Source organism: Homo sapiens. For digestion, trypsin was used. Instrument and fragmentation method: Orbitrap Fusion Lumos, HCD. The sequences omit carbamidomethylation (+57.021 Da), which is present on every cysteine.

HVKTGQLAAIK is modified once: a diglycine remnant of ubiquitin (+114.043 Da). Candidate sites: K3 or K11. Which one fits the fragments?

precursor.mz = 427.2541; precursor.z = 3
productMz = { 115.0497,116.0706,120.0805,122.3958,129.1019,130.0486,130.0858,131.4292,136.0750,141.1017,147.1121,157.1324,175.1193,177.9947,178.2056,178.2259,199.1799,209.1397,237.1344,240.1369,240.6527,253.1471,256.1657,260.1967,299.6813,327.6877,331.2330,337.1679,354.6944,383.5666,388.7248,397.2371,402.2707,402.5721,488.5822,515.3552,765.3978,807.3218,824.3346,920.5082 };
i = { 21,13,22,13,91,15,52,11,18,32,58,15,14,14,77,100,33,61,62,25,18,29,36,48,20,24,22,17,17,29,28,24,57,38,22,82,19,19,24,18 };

The site is K3: HVK(+114.04)TGQLAAIK. It is K3, and not K11, that fits y1 at 147.1121, y4 at 402.2707 and y5 at 515.3552.

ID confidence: 99%
Annotated peaks:
129.1019: y1-H2O
515.3552: y5
237.1344: b2
209.1397: a2
147.1121: y1
402.2707: y4
130.0858: y1-NH3
260.1967: y2
256.1657: int. LAA
240.1369: b3++
331.2330: y3
765.3978: b6